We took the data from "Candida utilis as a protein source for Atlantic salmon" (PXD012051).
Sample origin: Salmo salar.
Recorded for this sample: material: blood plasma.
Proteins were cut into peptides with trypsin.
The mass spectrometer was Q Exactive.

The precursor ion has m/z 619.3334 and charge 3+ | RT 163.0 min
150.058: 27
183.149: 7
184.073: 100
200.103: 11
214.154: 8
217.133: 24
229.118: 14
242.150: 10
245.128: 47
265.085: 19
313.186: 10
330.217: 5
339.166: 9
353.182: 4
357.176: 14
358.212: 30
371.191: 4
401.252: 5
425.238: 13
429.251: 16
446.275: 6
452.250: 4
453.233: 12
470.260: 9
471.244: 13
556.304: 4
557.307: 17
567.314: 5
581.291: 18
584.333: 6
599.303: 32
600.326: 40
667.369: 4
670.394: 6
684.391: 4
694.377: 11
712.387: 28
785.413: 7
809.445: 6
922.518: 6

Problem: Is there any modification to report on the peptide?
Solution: No modifications to list.

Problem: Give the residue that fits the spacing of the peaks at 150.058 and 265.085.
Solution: With a residue mass of 115.027, aspartate (D) matches the gap of 115.027.

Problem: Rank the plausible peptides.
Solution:
* QIDIEIPIPFIAQLDM 99%

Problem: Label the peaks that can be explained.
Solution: y(1) at 150.058, a(2) at 214.154, b(2) at 242.150, y(2) at 265.085, IAQ internal at 313.186, b(3)-18 at 339.166, b(3) at 357.176, IPF internal at 358.212, PFIA internal at 429.251, b(4)-18 at 452.250, b(4)-17 at 453.233, b(4) at 470.260, IDIE internal at 471.244, PFIAQ internal at 557.307, b(5)-18 at 581.291, b(5) at 599.303, PFIAQL internal at 670.394, a(6) at 684.391, b(6)-18 at 694.377, b(6) at 712.387, b(7) at 809.445, b(8) at 922.518

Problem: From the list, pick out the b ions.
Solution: b2, b3, b4, b5, b6, b7 and b8.

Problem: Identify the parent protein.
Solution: Apolipoprotein B-100 (LOC106571178, A0A1S3M854), residues 3298 to 3313.

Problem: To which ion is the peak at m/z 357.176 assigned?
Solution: Peak at m/z 357.176, assigned b(3): the first 3 residues (QID), charge 1+.

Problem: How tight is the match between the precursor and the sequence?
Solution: That is an error of -0.9 ppm, since the calculated m/z is 619.3340.